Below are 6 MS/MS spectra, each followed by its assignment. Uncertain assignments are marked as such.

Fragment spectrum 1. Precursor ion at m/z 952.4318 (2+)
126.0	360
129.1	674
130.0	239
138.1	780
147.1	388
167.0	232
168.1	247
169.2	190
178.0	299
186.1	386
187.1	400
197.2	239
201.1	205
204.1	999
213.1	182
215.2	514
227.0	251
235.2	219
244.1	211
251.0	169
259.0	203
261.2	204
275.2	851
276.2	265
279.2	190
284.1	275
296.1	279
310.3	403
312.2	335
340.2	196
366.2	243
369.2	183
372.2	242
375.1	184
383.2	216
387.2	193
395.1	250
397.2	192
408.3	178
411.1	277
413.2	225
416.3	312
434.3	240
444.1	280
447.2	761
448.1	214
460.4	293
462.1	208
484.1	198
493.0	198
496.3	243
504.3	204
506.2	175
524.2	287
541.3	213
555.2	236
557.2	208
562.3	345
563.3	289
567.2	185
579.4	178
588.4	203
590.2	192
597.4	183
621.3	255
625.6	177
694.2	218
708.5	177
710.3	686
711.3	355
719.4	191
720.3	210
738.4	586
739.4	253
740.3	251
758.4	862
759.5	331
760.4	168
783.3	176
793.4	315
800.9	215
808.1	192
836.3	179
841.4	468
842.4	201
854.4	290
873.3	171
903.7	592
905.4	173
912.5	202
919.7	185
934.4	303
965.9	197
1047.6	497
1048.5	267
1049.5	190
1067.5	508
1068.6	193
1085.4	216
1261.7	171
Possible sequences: no peptide assigned

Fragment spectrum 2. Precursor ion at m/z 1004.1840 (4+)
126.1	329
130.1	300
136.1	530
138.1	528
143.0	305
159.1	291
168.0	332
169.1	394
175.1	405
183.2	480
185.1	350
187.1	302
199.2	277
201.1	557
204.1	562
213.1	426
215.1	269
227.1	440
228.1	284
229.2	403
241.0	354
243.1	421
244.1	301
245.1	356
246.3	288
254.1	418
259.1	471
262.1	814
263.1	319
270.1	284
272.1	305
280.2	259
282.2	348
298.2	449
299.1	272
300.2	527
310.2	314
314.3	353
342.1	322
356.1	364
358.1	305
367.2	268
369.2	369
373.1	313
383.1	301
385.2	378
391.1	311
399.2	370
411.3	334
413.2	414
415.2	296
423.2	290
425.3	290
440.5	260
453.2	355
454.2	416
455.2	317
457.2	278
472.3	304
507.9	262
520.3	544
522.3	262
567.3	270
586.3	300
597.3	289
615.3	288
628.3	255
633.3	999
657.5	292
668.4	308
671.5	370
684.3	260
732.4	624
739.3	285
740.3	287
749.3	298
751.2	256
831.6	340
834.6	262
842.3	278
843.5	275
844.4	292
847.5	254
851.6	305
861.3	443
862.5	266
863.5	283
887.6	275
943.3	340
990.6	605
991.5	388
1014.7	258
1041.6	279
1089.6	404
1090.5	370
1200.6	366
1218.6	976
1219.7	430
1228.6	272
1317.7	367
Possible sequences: no peptide assigned

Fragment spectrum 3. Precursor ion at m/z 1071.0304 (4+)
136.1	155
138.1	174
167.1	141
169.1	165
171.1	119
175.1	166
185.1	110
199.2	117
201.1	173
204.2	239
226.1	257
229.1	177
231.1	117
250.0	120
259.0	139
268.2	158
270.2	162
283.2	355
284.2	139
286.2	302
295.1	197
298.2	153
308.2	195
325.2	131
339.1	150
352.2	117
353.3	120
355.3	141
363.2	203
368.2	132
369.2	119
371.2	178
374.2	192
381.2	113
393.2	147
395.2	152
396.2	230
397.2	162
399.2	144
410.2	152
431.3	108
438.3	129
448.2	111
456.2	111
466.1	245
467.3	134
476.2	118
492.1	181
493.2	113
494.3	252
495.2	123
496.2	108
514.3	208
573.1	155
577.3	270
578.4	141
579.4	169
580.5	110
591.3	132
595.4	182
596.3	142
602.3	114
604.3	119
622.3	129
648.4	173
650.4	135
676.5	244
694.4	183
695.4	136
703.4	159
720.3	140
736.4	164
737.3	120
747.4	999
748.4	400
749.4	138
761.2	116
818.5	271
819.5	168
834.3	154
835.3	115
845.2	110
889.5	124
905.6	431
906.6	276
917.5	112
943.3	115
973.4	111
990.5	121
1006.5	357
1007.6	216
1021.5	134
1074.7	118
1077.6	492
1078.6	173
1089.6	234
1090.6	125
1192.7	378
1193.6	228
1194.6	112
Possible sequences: not identified

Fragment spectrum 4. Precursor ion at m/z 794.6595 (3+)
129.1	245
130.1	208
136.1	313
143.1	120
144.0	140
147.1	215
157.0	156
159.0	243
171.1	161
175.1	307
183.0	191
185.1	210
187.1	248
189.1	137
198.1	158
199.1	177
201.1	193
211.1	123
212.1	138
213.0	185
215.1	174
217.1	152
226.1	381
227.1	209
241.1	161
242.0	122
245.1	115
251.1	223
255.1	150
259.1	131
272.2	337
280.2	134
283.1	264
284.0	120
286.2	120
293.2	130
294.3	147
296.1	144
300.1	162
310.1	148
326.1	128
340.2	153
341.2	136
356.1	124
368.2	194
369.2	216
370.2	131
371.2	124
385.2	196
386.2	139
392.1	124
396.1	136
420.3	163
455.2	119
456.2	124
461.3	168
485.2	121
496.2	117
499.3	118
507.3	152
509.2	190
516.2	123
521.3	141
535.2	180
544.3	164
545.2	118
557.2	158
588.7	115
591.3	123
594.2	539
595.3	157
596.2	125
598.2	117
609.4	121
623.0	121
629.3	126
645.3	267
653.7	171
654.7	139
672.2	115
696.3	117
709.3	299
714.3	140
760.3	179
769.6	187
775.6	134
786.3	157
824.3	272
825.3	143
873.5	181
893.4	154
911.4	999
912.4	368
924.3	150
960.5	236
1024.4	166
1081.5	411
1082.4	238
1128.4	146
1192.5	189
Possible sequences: no peptide assigned

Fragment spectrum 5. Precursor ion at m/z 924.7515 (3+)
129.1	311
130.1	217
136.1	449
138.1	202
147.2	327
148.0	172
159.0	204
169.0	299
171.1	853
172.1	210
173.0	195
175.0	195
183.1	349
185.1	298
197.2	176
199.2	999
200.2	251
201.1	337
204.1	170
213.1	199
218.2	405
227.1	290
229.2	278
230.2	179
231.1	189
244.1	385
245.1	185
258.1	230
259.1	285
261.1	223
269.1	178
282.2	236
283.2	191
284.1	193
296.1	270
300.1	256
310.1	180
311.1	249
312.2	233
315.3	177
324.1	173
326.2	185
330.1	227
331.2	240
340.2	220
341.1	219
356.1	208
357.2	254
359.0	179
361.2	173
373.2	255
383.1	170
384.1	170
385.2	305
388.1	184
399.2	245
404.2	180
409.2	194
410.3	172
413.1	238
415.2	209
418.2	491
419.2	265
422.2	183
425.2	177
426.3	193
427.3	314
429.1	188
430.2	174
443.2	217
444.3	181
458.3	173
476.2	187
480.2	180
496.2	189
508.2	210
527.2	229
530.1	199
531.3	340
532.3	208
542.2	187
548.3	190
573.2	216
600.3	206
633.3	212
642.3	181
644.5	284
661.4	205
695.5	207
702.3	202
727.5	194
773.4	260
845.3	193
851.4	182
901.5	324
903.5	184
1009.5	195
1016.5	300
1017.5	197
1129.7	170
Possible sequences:
1. VVIDSDTEDS[Phospho]GSDENLDQELLSLAK (confidence 0.30)
2. VVIDSDTEDSGS[Phospho]DENLDQELLSLAK (confidence 0.30)
3. VVIDSDT[Phospho]EDSGSDENLDQELLSLAK (confidence 0.20)
4. VVIDS[Phospho]DTEDSGSDENLDQELLSLAK (confidence 0.15)
Fragment annotation, taking the likeliest candidate: y1 (147.2) | y2 (218.2) | y3 (331.2) | y4 (418.2) | y5 (531.3) | y6 (644.5) | y8 (901.5) | y9 (1016.5) | y10 (1129.7) | b2 (199.2) | b4 (427.3) | y1-18 (129.1) | y2-17 (201.1) | b4-18 (409.2) | a2 (171.1) | b15-98^2 or y7 (773.4) | y9 13C (1017.5)

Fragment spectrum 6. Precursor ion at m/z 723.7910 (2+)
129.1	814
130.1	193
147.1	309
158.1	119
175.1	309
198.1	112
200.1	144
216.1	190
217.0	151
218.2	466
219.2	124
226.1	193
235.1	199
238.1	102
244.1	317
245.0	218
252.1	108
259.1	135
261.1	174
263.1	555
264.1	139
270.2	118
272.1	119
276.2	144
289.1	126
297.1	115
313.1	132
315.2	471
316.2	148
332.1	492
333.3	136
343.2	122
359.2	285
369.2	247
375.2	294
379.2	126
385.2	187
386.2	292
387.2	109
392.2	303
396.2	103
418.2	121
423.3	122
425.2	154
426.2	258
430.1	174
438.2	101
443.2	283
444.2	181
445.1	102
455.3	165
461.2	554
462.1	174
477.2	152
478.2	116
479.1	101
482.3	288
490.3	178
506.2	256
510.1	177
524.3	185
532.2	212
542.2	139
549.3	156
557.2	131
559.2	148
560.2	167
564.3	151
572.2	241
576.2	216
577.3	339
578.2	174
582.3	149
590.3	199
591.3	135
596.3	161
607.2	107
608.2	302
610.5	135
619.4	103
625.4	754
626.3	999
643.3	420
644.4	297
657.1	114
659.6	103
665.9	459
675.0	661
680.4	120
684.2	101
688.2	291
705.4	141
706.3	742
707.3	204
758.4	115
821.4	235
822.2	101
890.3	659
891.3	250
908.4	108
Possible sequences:
1. EGGS[Phospho]KSDSEDVTR (confidence 0.55)
2. EGGSKS[Phospho]DSEDVTR (confidence 0.45)
Fragment annotation, taking the likeliest candidate: y1 (175.1) | y2 (276.2) | y3 (375.2) | y4 (490.3) | y5 (619.4) | y6 (706.3) | y7 (821.4) | y8 (908.4) | b3 (244.1) | b6 (626.3) | y1-17 (158.1) | b3-18 (226.1) | b4-98 (313.1) | b6-18 (608.2) | b7-98 (643.3) | a3 (216.1) | precursor-98^2 (675.0) | y6 13C (707.3) | y7 13C (822.2)

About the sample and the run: The sample originates from Mus musculus. The instrument in this experiment was Orbitrap Fusion Lumos. Expect fragment mass errors of up to 0.5 m/z.